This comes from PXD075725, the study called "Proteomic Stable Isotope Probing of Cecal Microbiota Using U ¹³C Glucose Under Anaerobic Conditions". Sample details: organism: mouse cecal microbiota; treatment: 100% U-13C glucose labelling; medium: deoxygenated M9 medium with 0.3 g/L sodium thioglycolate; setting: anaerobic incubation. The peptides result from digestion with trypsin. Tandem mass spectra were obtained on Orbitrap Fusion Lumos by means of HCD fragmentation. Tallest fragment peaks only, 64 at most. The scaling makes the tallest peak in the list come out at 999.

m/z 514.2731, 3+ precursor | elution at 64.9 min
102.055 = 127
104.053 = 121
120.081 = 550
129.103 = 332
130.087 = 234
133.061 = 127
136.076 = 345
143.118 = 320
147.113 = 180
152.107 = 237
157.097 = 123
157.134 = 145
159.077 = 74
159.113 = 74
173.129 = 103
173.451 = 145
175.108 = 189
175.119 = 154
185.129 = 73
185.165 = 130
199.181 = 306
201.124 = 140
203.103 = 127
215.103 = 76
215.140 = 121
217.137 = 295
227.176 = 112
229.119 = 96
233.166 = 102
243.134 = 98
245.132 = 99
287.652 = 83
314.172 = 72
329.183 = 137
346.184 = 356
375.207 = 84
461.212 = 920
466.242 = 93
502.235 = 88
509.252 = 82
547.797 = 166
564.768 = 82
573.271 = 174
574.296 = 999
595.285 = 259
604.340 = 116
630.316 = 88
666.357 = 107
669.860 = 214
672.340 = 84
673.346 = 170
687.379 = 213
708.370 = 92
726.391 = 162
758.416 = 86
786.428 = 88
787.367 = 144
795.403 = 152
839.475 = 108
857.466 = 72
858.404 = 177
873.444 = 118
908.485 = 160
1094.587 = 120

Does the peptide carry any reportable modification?
No, there is none to report.

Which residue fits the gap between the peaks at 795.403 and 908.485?
The difference is 113.082, which corresponds to leucine or isoleucine (L/I), residue mass 113.084.

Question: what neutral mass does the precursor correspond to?
1539.797 Da, calculated as (m/z − 1.00728) × 3.

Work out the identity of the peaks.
{"immonium E": 102.06, "immonium M": 104.05, "immonium F": 120.08, "y1-H2O": 129.10, "y1-NH3": 130.09, "y1": 147.11, "a2": 175.11, "b2": 203.10, "y9(2+)": 547.80, "y10(2+)": 604.34, "y5": 666.36, "y11(2+)": 669.86, "y6": 795.40, "y7": 908.49, "y9": 1094.59}

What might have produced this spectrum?
TTMISVLEESFRK
Confidence in the match: very high, 99%

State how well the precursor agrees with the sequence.
Error in ppm: +0.5 (calculated m/z 514.2728).

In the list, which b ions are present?
b2.